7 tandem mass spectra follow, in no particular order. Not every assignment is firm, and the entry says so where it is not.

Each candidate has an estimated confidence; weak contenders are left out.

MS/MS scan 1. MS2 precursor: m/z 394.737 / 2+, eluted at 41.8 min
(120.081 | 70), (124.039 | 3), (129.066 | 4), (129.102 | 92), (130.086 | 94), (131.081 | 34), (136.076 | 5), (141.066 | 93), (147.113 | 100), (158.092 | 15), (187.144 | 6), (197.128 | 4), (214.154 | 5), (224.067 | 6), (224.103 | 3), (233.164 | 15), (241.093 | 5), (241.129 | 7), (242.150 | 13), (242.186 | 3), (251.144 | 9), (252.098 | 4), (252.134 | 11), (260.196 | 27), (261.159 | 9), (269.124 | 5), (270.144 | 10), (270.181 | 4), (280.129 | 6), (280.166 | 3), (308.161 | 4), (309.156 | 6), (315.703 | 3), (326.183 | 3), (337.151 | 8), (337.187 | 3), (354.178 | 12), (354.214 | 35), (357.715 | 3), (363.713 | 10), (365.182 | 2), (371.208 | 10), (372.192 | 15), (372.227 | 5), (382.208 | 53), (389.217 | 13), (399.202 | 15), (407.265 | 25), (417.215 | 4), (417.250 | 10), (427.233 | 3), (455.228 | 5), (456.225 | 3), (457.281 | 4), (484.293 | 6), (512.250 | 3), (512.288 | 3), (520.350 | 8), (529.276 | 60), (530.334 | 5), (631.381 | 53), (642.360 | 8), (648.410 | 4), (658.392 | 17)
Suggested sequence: T[Dehydrated]GQLFLK
Estimated confidence: fairly confident, 90%
Interpreted peaks: 120.081 [imm F], 129.102 [y1-H2O], 130.086 [y1-NH3], 141.066 [b2], 147.113 [y1], 214.154 [internal QL-CO], 233.164 [internal LF-CO], 241.129 [a3], 242.150 [internal QL], 242.186 [y2-H2O], 252.098 [b3-NH3], 260.196 [y2], 261.159 [internal LF], 269.124 [b3], 354.214 [a4], 365.182 [b4-NH3], 382.208 [b4], 389.217 [internal QLF], 407.265 [y3], 512.250 [b5-NH3], 520.350 [y4], 529.276 [b5], 631.381 [y5-NH3], 642.360 [b6], 648.410 [y5]

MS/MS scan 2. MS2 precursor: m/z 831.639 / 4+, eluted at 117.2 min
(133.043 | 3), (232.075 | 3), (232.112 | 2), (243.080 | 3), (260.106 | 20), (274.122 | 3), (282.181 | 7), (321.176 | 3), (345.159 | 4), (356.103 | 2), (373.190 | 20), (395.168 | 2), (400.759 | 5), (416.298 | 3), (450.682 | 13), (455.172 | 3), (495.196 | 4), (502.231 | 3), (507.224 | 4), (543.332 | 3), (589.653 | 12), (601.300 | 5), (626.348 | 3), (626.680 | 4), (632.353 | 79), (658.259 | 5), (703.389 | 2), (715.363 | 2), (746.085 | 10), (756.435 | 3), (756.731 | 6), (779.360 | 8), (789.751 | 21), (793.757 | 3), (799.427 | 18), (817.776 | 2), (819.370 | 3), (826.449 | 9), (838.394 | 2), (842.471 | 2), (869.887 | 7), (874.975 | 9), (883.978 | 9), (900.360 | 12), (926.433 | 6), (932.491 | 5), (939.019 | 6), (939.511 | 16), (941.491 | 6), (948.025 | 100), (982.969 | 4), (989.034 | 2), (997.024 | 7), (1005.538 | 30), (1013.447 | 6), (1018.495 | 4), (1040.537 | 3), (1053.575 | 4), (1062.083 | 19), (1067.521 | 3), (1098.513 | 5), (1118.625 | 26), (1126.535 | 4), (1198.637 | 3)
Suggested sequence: HDQNYNQLLC[Carbamidomethyl]ALITQIC[Carbamidomethyl]ERGDPVM[Oxidation]DSSK as its M+2 isotope
Estimated confidence: fairly confident, 90%
Interpreted peaks: 133.043 [imm C(cam)], 321.176 [y3], 450.682 [b7(2+)], 495.196 [b4], 507.224 [b8(2+)], 658.259 [b5], 715.363 [y7-CH4SO], 779.360 [y7], 819.370 [y14(2+)], 869.887 [y15(2+)], 900.360 [b7], 926.433 [y16(2+)], 982.969 [y17(2+)], 1013.447 [b8], 1018.495 [y18(2+)], 1098.513 [y19(2+)], 1126.535 [b9]

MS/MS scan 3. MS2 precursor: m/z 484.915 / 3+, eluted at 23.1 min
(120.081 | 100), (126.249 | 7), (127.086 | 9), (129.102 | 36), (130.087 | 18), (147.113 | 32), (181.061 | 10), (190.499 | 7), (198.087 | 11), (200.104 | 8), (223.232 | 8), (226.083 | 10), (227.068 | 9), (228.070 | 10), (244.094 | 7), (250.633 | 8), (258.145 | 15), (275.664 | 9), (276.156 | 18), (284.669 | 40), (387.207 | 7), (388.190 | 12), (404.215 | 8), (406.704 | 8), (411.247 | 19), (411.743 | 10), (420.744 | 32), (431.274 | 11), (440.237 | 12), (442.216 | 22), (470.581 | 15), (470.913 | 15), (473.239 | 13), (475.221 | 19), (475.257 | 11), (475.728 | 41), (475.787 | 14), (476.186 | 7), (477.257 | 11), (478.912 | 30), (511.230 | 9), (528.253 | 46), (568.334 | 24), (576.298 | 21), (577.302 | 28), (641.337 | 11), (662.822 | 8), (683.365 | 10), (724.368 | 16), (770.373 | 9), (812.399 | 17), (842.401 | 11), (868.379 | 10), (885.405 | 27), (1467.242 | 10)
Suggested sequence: [Carbamyl]-ARQELEDHRQK
Estimated confidence: leaning, 80%
Alternative assignments: anything else - doubtful, 20%
Interpreted peaks: 129.102 [y1-H2O], 130.087 [y1-NH3], 147.113 [y1], 258.145 [y2-NH3], 276.156 [y4-NH3(2+)], 284.669 [y4(2+)], 406.704 [y6(2+)], 431.274 [y3], 478.912 [precursor-H2O(3+)], 511.230 [b4-NH3], 528.253 [b4], 568.334 [y4], 641.337 [b5], 683.365 [y5], 770.373 [b6], 812.399 [y6], 868.379 [b7-NH3], 885.405 [b7]

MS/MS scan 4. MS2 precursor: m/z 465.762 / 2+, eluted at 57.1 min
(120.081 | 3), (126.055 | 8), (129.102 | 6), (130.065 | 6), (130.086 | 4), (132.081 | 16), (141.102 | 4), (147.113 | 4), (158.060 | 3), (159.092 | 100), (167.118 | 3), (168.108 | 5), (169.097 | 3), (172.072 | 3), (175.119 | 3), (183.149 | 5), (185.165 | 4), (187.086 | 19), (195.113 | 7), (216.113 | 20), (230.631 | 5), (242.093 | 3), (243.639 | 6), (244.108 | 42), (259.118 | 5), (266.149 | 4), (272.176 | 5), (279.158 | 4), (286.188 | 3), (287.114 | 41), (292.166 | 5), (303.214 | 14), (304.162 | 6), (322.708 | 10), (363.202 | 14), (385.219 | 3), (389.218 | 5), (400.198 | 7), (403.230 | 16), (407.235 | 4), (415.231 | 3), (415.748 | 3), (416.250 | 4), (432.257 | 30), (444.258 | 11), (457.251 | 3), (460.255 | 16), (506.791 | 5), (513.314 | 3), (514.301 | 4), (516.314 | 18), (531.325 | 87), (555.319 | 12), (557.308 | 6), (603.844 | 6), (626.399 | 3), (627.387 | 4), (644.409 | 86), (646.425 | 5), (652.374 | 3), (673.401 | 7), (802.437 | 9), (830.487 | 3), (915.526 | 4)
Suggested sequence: [Carbamyl]-GWLVERK
Estimated confidence: fairly confident, 85%
Alternative assignments: anything else - doubtful, 15%
Interpreted peaks: 129.102 [y1-H2O], 130.086 [y1-NH3], 147.113 [y1], 159.092 [imm W], 259.118 [a2], 286.188 [y2-NH3], 287.114 [b2], 303.214 [y2], 322.708 [y5(2+)], 385.219 [internal VER], 400.198 [b3], 407.235 [y6-NH3(2+)], 415.231 [y3-NH3], 415.748 [y6(2+)], 432.257 [y3], 457.251 [precursor-NH3(2+)], 513.314 [y4-H2O], 514.301 [y4-NH3], 531.325 [y4], 626.399 [y5-H2O], 627.387 [y5-NH3], 644.409 [y5], 830.487 [y6]

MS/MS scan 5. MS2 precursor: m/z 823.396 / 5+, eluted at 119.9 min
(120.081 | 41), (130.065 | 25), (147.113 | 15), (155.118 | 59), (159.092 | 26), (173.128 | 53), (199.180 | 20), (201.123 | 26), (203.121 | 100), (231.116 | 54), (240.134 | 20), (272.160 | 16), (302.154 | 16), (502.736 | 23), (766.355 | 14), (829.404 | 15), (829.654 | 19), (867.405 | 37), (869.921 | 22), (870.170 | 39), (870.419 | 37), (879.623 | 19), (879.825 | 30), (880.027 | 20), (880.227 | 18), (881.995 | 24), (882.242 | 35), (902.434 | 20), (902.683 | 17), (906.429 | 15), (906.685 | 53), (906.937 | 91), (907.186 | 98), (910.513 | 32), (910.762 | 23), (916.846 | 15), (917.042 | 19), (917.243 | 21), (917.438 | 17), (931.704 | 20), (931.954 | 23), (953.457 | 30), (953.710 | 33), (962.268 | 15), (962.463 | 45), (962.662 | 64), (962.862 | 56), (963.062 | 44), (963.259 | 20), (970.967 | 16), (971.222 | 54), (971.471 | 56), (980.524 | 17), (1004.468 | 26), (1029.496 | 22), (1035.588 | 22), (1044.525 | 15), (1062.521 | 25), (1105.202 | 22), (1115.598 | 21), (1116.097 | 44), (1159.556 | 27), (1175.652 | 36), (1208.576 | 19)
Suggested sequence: VMASVFYEVSTRTSC[Carbamidomethyl]SFAAAMQRLGGSVIHTDATSSSAK as its M+2 isotope
Estimated confidence: leaning, 75%
Alternative assignments: VMASVFYEVSTRTSC[Carbamidomethyl]SFAAAMQ[Deamidated]RLGGSVIHTDATSSSAK as its M+1 isotope - doubtful, 15%
The 1 Da shift has two readings: isotope or deamidation.
Interpreted peaks (best match): 120.081 [imm F], 147.113 [y1], 201.123 [y2-NH3], 203.121 [a2], 231.116 [b2], 302.154 [b3], 502.736 [y10(2+)], 766.355 [y8], 867.405 [y9], 1004.468 [y10], 1044.525 [y21(2+)], 1105.202 [y32(3+)], 1159.556 [y33(3+)], 1208.576 [y34(3+)]

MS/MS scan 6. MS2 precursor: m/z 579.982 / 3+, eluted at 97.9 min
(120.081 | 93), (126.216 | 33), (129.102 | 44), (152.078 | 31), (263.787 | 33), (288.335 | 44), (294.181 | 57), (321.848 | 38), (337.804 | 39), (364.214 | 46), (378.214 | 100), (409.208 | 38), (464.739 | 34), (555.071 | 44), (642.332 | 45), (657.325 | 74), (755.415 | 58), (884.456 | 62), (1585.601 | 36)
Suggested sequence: KQHTFLVNLFTDFK
Estimated confidence: fairly confident, 90%
Interpreted peaks: 120.081 [b2-H2O(2+)], 129.102 [y1-H2O], 294.181 [y2], 378.214 [b6(2+)], 409.208 [y3], 642.332 [b5], 657.325 [y5], 755.415 [b6], 884.456 [y7]

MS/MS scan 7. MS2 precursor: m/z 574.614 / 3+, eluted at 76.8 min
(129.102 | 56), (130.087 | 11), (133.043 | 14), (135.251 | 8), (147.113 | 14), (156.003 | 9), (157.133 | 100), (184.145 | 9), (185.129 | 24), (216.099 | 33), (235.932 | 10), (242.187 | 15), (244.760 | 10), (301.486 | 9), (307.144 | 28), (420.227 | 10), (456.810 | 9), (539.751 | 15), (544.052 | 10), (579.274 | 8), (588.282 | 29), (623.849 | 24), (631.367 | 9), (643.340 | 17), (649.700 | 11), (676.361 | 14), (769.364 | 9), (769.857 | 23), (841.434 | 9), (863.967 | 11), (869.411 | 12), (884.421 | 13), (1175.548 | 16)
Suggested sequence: ALTNFPH[Carbamidomethyl]TDFTLC[Carbamidomethyl]K
Estimated confidence: leaning, 75%
Alternative assignments: anything else - doubtful, 25%
Interpreted peaks: 129.102 [y1-H2O], 130.087 [y1-NH3], 133.043 [imm C(cam)], 147.113 [y1], 157.133 [a2], 185.129 [b2], 216.099 [internal TN], 307.144 [y2], 420.227 [y3], 539.751 [y8(2+)], 579.274 [y9-H2O(2+)], 588.282 [y9(2+)], 769.364 [y12(2+)], 884.421 [y7], 1175.548 [y9]

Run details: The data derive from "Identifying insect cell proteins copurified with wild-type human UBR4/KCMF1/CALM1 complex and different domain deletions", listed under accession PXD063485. Species of origin: Trichoplusia ni. Enzymatic digestion was performed using trypsin. MS2 spectra: HCD, acquired on Orbitrap Exploris 480.